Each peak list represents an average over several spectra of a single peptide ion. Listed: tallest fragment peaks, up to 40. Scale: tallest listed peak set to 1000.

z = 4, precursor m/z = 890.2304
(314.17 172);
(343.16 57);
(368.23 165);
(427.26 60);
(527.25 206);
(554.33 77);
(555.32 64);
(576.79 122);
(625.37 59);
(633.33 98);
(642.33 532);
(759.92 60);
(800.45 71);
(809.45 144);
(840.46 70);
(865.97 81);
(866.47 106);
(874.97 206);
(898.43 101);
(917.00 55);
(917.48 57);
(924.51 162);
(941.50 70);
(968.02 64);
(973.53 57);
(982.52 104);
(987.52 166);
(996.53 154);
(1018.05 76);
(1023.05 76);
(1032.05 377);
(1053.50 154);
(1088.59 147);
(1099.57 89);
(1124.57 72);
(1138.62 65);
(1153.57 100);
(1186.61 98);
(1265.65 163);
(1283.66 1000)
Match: ELALQSGLAHKGDVVVMVSGALVPSGTTNTASVHVL, firm, 98%
Formula: C155H261N43O50S; Share of listed intensity explained: 70%; Cleavages seen: 19 of 35; Protein match: Pyruvate kinase I (pykF, P0AD61); Residues whose order the peaks leave open: E1-A3, S6-V15, G26-T27, N29-T30, S32-V33, H34-L36
Ion assignments: 314.17 b3+, 343.16 internal PSGT, 368.23 y3+, 427.26 b4+, 554.33 y5+, 555.32 b5+, 625.37 y6+, 633.33 y13-H2O++, 759.92 b15++, 800.45 b16-H2O++, 809.45 b16++, 840.46 y8+, 865.97 b17-H2O++, 866.47 b9-NH3+, 874.97 b17++, 924.51 b18++, 941.50 y9+, 968.02 b19++, 987.52 b20-H2O++, 996.53 b20++, 1023.05 b21-H2O++, 1032.05 b21++, 1088.59 b22++, 1099.57 y11+, 1186.61 y12+, 1265.65 y13-H2O+, 1283.66 y13+

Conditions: The sample under study is from Escherichia coli. Fragmentation by HCD.